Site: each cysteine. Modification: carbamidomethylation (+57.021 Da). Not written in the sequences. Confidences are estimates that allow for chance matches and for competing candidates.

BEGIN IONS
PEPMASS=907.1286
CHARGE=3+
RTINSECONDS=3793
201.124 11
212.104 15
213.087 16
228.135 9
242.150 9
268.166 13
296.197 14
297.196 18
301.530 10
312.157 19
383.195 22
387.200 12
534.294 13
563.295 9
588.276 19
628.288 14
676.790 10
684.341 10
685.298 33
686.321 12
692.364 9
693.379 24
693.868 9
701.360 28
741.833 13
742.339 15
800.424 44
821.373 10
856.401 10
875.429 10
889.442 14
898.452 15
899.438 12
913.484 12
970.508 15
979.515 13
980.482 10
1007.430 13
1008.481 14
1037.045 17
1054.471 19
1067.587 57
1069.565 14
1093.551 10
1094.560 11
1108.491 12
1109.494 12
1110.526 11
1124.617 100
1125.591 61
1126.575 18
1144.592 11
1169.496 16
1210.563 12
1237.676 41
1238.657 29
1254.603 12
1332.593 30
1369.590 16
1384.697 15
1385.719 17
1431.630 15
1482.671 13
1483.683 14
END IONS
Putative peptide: DPNPM(ox)HIDATFNIIGPGIVLSNPDR
P(correct): 0.70
Runners-up: DPNP(ox)MHIDATFNIIGPGIVLSNPDR, 0.30
These differ only in where the modification sits.
Protein match: Glycine amidinotransferase, mitochondrial (GATM, P50440); Protein positions: 298-322; Precursor neutral mass: 2718.364 Da
Explained peaks, taking the likeliest candidate: y3 at 387.200, y5 at 588.276, y6 at 701.360, y7 at 800.424, y10 at 1067.587, y10++ at 534.294, y11 at 1124.617, y12 at 1237.676, b2 at 213.087, b7 at 821.373, b9 at 1007.430, b10 at 1108.491, b12 at 1369.590, b12++ at 685.298, b13 at 1482.671, b13++ at 741.833, b16++ at 875.429, y6-NH3 at 684.341, b12-NH3++ at 676.790, LS internal at 201.124, PN internal at 212.104, NI internal at 228.135, IGP internal at 268.166, b13++ isotope at 742.339, b10 isotope at 1109.494, b13 isotope at 1483.683

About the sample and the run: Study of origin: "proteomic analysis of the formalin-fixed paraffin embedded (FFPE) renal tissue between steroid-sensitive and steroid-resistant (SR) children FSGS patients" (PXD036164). Sample organism: Homo sapiens. Experimental condition: material: kidney biopsy, formalin-fixed paraffin-embedded; clinical group: focal segmental glomerulosclerosis (children). The protease used was trypsin. Which instrument and fragmentation? Q Exactive HF and HCD.